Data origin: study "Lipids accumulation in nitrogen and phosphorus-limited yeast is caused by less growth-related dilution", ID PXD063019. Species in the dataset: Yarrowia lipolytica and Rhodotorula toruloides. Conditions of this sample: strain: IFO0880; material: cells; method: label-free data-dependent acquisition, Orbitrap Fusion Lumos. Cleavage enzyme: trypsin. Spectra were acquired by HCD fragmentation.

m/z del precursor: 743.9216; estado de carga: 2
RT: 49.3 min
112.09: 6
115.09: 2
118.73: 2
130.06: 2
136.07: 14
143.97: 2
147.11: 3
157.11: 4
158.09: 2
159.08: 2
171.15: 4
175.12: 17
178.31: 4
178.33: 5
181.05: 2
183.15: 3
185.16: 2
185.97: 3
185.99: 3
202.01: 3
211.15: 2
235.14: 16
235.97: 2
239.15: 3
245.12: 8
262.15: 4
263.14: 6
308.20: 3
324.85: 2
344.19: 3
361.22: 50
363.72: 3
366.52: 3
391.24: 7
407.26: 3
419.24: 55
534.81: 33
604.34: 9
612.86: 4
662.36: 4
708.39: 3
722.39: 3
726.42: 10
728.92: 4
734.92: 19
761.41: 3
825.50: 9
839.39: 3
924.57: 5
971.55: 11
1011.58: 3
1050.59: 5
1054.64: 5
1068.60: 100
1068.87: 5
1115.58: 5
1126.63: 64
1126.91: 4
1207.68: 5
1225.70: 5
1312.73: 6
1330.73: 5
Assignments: y(1) +R at 175.12, y(2) +S at 262.15, y(3) +V at 361.22, y(7) at 761.41, y(9) +PI at 971.55, y(10) +P at 1068.60, y(10)²⁺ at 534.81, y(11)²⁺ +R at 612.86, b(2) +YV at 263.14, b(3) +R at 419.24, b(6) +PPI at 726.42, b(6)²⁺ at 363.72, b(7) +V at 825.50, b(8) +V at 924.57, b(10) +SD at 1126.63, b(11) +V at 1225.70, b(12) +S at 1312.73, y(1)-H2O at 157.11, y(1)-NH3 at 158.09, y(3)-NH3 at 344.19, y(10)-H2O at 1050.59, b(2)-H2O at 245.12, b(11)-H2O at 1207.68, b(11)-H2O²⁺ at 604.34, a(2) at 235.14, a(3) at 391.24, precursor-H2O²⁺ at 734.92, int. PI-CO at 183.15, int. PI at 211.15, int. PPI at 308.20, int. PPIV at 407.26, immonium R-NH3 at 112.09, immonium Y at 136.07
Suggested sequence: YVRPPIVVSDVSR
Estimated confidence: 0.99
Chemical formula: C67H111N19O19; Calculated monoisotopic mass: 1485.8304 Da; Precursor mass error: -1.2 ppm; Explained intensity: 84%; Bond coverage: 9 of 12; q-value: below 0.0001; Measured neutral mass: 1485.829 Da; Stretches of unproven order: Y1-V2, P5-I6, S9-D10